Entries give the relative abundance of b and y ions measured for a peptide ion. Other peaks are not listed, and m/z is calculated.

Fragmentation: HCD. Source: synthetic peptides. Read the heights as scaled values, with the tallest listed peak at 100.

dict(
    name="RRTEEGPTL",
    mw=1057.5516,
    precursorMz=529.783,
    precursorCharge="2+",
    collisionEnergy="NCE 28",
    ions=[(132.102, 12, "y1"), (233.150, 4, "y2"), (272.154, 19, "b4++"), (313.210, 7, "b2"), (330.202, 25, "y3"), (336.675, 100, "b5++"), (365.186, 19, "b6++"), (387.224, 31, "y4"), (413.712, 19, "b7++"), (464.236, 66, "b8++"), (516.266, 17, "y5"), (543.300, 21, "b4"), (645.309, 5, "y6"), (672.342, 27, "b5"), (729.364, 7, "b6"), (902.458, 4, "y8")]
)

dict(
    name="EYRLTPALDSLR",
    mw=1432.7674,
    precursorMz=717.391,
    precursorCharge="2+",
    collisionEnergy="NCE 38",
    ions=[(175.119, 63, "y1"), (288.203, 6, "y2"), (293.113, 4, "b2"), (375.235, 100, "y3"), (380.703, 2, "b6++"), (386.222, 5, "y7++"), (416.222, 5, "b7++"), (436.745, 1, "y8++"), (449.214, 19, "b3"), (472.764, 2, "b8++"), (490.262, 7, "y4"), (530.277, 2, "b9++"), (562.298, 4, "b4"), (571.338, 5, "y10++"), (573.793, 1, "b10++"), (603.346, 5, "y5"), (652.870, 68, "y11++"), (663.346, 12, "b5"), (674.383, 5, "y6"), (760.399, 1, "b6"), (771.436, 61, "y7"), (831.436, 15, "b7"), (872.484, 22, "y8"), (944.520, 7, "b8"), (985.568, 25, "y9"), (1059.547, 39, "b9"), (1146.579, 8, "b10"), (1259.663, 3, "b11")]
)

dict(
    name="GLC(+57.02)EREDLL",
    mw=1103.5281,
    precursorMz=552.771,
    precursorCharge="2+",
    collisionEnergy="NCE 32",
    ions=[(132.102, 27, "y1"), (171.113, 11, "b2"), (245.186, 7, "y2"), (331.143, 3, "b3"), (430.682, 3, "b7++"), (467.719, 3, "y7++"), (487.224, 1, "b8++"), (616.287, 4, "b5"), (645.357, 7, "y5"), (745.330, 4, "b6"), (774.399, 23, "y6"), (860.357, 100, "b7"), (934.430, 71, "y7"), (973.441, 27, "b8")]
)

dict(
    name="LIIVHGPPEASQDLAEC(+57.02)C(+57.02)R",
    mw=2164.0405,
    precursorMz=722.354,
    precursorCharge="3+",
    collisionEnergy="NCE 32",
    ions=[(175.119, 11, "y1"), (227.175, 32, "b2"), (335.150, 9, "y2"), (340.259, 9, "b3"), (348.134, 2, "y5++"), (365.734, 1, "b7++"), (404.676, 2, "y6++"), (439.328, 3, "b4"), (478.782, 5, "b9++"), (495.180, 36, "y3"), (514.300, 5, "b10++"), (576.387, 11, "b5"), (624.223, 62, "y4"), (633.408, 15, "b6"), (679.359, 7, "b13++"), (695.260, 100, "y5"), (766.827, 3, "y13++"), (795.338, 2, "y14++"), (808.344, 40, "y6"), (863.867, 5, "y15++"), (913.401, 2, "y16++"), (923.371, 48, "y7"), (956.556, 18, "b9"), (969.943, 4, "y17++"), (1027.594, 21, "b10"), (1051.430, 8, "y8"), (1114.625, 7, "b11"), (1138.462, 7, "y9"), (1209.499, 2, "y10"), (1242.684, 2, "b12"), (1357.711, 12, "b13"), (1532.647, 2, "y13"), (1589.668, 2, "y14")]
)

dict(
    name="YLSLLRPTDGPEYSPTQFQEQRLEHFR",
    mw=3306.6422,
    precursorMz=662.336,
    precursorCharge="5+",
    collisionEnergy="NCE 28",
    ions=[(175.119, 4, "y1"), (277.155, 51, "b2"), (322.187, 1, "y2"), (364.187, 11, "b3"), (373.732, 1, "b6++"), (414.883, 1, "y9+++"), (429.241, 1, "y6++"), (459.246, 8, "y3"), (463.906, 3, "y10+++"), (477.271, 3, "b4"), (493.270, 8, "y7++"), (506.592, 1, "y11+++"), (530.295, 1, "b9++"), (540.274, 2, "y12+++"), (557.791, 7, "y8++"), (558.806, 6, "b10++"), (572.625, 78, "y13+++"), (588.289, 1, "y4"), (601.636, 17, "y14+++"), (607.332, 3, "b11++"), (621.821, 16, "y9++"), (655.990, 1, "y15+++"), (671.854, 18, "b12++"), (695.355, 36, "y10++"), (701.373, 1, "y5"), (731.355, 5, "y17+++"), (746.456, 6, "b6"), (750.363, 5, "y18+++"), (753.385, 8, "b13++"), (759.384, 30, "y11++"), (796.901, 5, "b14++"), (809.908, 24, "y12++"), (854.738, 1, "y21+++"), (858.434, 100, "y13++"), (895.952, 1, "b16++"), (901.950, 25, "y14++"), (906.772, 1, "y22+++"), (944.467, 4, "y23+++"), (983.482, 12, "y15++"), (1048.003, 3, "y16++"), (1059.583, 2, "b9"), (1097.544, 1, "b19++"), (1116.605, 4, "b10"), (1342.700, 5, "b12")]
)

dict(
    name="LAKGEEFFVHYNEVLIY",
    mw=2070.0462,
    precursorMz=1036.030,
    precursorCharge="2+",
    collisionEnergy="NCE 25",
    ions=[(182.081, 1, "y1"), (185.128, 1, "b2"), (295.165, 6, "y2"), (313.223, 1, "b3"), (370.245, 1, "b4"), (408.249, 3, "y3"), (499.287, 3, "b5"), (507.318, 1, "y4"), (628.330, 3, "b6"), (661.332, 1, "b11++"), (718.354, 1, "b12++"), (775.398, 4, "b7"), (782.875, 11, "b13++"), (832.409, 40, "b14++"), (888.951, 100, "b15++"), (913.467, 1, "y7"), (922.467, 3, "b8"), (943.970, 2, "y15++"), (945.493, 83, "b16++"), (1021.535, 9, "b9"), (1050.526, 8, "y8"), (1149.594, 2, "y9"), (1158.594, 4, "b10"), (1296.662, 2, "y10"), (1321.658, 2, "b11"), (1443.731, 1, "y11"), (1564.743, 1, "b13"), (1663.812, 2, "b14")]
)

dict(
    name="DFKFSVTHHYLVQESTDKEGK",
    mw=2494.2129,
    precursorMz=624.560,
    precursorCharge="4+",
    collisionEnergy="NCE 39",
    ions=[(147.113, 100, "y1"), (204.134, 49, "y2"), (263.103, 13, "b2"), (313.153, 21, "b5++"), (333.177, 18, "y3"), (461.272, 25, "y4"), (538.266, 10, "b4"), (550.270, 18, "b9++"), (576.299, 19, "y5"), (631.801, 30, "b10++"), (677.346, 27, "y6"), (688.343, 21, "b11++"), (724.366, 9, "b6"), (764.378, 24, "y7"), (893.421, 17, "y8"), (962.473, 11, "b8")]
)

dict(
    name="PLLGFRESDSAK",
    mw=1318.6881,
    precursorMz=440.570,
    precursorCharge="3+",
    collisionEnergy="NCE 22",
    ions=[(147.113, 5, "y1"), (211.144, 17, "b2"), (218.150, 1, "y2"), (305.182, 7, "y3"), (324.228, 2, "b3"), (342.713, 1, "b6++"), (381.250, 1, "b4"), (407.235, 1, "b7++"), (420.209, 1, "y4"), (470.230, 1, "y8++"), (498.741, 19, "y9++"), (507.241, 1, "y5"), (508.264, 7, "b9++"), (551.780, 3, "b10++"), (555.283, 100, "y10++"), (587.299, 2, "b11++"), (611.825, 43, "y11++"), (636.284, 1, "y6"), (996.474, 1, "y9"), (1102.553, 1, "b10")]
)

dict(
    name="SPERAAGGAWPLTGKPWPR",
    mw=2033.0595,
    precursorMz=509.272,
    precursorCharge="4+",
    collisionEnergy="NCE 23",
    ions=[(185.092, 2, "b2"), (271.140, 1, "b5++"), (278.156, 1, "y4++"), (306.659, 6, "b6++"), (335.169, 1, "b7++"), (351.206, 30, "y9+++"), (363.680, 2, "b8++"), (370.714, 1, "y6++"), (399.199, 8, "b9++"), (413.233, 8, "y10+++"), (421.238, 5, "y7++"), (470.236, 1, "b4"), (474.926, 1, "y13+++"), (477.780, 7, "y8++"), (492.238, 16, "b10++"), (526.306, 100, "y9++"), (540.765, 2, "b11++"), (541.273, 2, "b5"), (555.304, 8, "y4"), (574.318, 2, "y16+++"), (597.307, 1, "b12++"), (612.310, 3, "b6"), (617.332, 14, "y17+++"), (619.346, 12, "y10++"), (647.831, 1, "b13++"), (649.683, 9, "y18+++"), (654.864, 2, "y11++"), (669.331, 2, "b7"), (676.341, 1, "b14++"), (683.375, 3, "y12++"), (711.886, 9, "y13++"), (726.353, 3, "b8"), (740.420, 2, "y6"), (747.404, 2, "y14++"), (797.390, 29, "b9"), (841.468, 3, "y7"), (954.552, 1, "y8"), (983.469, 11, "b10"), (1051.605, 1, "y9")]
)

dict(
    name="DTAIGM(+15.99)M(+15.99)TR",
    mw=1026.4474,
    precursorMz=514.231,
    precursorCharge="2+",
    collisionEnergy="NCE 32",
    ions=[(175.119, 5, "y1"), (217.082, 17, "b2"), (276.167, 3, "y2"), (288.119, 22, "b3"), (314.133, 3, "y5++"), (370.675, 11, "y6++"), (401.203, 2, "b4"), (406.194, 2, "y7++"), (423.202, 5, "y3"), (570.237, 8, "y4"), (627.259, 100, "y5"), (740.343, 25, "y6"), (811.380, 15, "y7")]
)

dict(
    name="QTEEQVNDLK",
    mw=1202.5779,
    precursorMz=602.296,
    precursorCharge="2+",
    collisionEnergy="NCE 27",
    ions=[(147.113, 34, "y1"), (230.114, 26, "b2"), (260.197, 70, "y2"), (358.701, 4, "y6++"), (359.156, 5, "b3"), (375.224, 28, "y3"), (423.222, 4, "y7++"), (488.199, 11, "b4"), (489.267, 100, "y4"), (538.267, 3, "y9++"), (588.335, 82, "y5"), (616.257, 2, "b5"), (716.394, 65, "y6"), (845.436, 50, "y7"), (944.396, 4, "b8"), (974.479, 64, "y8"), (1057.480, 4, "b9"), (1075.527, 17, "y9")]
)

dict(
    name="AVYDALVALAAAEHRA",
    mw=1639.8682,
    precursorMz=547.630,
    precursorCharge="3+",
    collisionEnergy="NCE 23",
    ions=[(171.113, 16, "b2"), (327.670, 1, "y6++"), (334.176, 1, "b3"), (363.188, 1, "y7++"), (419.730, 1, "y8++"), (449.203, 1, "b4"), (455.249, 1, "y9++"), (504.783, 3, "y10++"), (520.240, 1, "b5"), (561.325, 4, "y11++"), (583.295, 1, "y5"), (596.844, 7, "y12++"), (633.324, 1, "b6"), (654.357, 16, "y13++"), (725.369, 2, "y7"), (732.393, 1, "b7"), (735.889, 100, "y14++"), (776.418, 1, "b15++"), (785.423, 2, "y15++"), (838.453, 1, "y8"), (909.490, 1, "y9"), (1008.559, 1, "y10")]
)

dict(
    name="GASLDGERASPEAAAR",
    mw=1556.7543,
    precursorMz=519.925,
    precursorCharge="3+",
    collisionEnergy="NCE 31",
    ions=[(129.066, 7, "b2"), (175.119, 6, "y1"), (216.098, 12, "b3"), (307.666, 8, "y6++"), (317.193, 1, "y3"), (329.182, 1, "b4"), (388.230, 9, "y4"), (464.752, 4, "y9++"), (517.273, 3, "y5"), (529.273, 3, "y10++"), (557.784, 50, "y11++"), (614.326, 13, "y6"), (615.297, 100, "y12++"), (671.839, 30, "y13++"), (701.358, 1, "y7"), (715.355, 55, "y14++"), (772.395, 1, "y8"), (944.443, 2, "b10")]
)

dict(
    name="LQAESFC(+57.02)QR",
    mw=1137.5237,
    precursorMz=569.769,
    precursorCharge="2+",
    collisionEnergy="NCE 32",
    ions=[(175.119, 4, "y1"), (242.150, 38, "b2"), (303.178, 3, "y2"), (305.642, 1, "y4++"), (313.187, 7, "b3"), (349.158, 1, "y5++"), (413.679, 1, "y6++"), (442.230, 1, "b4"), (449.198, 1, "y7++"), (463.208, 9, "y3"), (513.227, 1, "y8++"), (529.262, 1, "b5"), (610.277, 9, "y4"), (697.309, 27, "y5"), (826.351, 23, "y6"), (836.361, 1, "b7"), (897.388, 100, "y7"), (1025.447, 3, "y8")]
)